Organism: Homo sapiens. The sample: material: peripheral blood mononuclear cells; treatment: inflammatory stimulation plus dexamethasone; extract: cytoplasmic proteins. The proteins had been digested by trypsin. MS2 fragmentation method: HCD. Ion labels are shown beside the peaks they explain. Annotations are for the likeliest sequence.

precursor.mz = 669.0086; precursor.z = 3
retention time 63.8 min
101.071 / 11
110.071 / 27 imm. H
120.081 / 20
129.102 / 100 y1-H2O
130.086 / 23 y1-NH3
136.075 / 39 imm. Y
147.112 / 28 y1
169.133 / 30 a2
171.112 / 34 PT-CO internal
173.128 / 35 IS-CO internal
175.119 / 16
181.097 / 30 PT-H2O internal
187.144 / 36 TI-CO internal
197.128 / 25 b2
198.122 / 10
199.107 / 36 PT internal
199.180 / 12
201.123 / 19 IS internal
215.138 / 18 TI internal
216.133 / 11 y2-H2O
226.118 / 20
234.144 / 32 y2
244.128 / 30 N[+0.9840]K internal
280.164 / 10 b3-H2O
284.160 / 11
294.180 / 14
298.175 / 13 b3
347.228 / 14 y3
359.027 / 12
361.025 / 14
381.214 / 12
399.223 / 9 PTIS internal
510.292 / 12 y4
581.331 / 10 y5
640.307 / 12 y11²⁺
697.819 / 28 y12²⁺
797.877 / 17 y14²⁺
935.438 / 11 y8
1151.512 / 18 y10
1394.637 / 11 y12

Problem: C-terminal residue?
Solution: Lysine, i.e. K.

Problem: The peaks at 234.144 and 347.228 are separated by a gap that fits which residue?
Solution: The observed gap, 113.084, agrees with the residue mass of leucine or isoleucine (L/I), 113.084.

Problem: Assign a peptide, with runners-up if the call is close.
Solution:
1. VPTISIN[+0.9840]KTDGC[+57.0215]HAYLSK (prob. 99%)